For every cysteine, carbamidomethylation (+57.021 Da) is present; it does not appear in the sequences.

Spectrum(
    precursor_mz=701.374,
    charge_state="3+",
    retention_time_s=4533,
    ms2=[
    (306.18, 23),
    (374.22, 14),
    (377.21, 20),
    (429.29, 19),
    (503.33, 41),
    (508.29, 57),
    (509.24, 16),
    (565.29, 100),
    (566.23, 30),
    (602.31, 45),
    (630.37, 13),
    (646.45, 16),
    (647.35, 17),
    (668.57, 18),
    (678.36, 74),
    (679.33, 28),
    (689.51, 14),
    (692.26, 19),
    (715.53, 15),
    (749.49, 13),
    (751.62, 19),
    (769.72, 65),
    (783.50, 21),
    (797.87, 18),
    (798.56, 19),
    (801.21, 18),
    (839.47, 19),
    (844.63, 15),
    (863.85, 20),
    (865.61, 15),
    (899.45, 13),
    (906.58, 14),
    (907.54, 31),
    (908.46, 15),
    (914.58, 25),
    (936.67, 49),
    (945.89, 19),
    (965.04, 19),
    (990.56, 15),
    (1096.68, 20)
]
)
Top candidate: VIDTPLAESGIVGTAIGMAMR [99%]
Mods: none; Calculated monoisotopic mass: 2101.0911 Da; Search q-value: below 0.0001
Explained peaks:
- y2, 306.18
- y3, 377.21
- b4, 429.29
- y4, 508.29
- y4 isotope, 509.24
- y5, 565.29
- y5 isotope, 566.23
- b14-H2O^2, 668.57
- y6, 678.36
- y6 isotope, 679.33
- y7, 749.49
- b16^2, 769.72
- b17^2, 797.87
- b8, 839.47
- b19^2, 899.45
- y9, 907.54
- y19-H2O^2, 936.67
- y19^2, 945.89
- b11, 1096.68

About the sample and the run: Material from Cutibacterium granulosum DSM 20700 was analysed. Proteolysis: trypsin. These are CID spectra acquired on Orbitrap Fusion Lumos. Fragment tolerance: 0.5 m/z.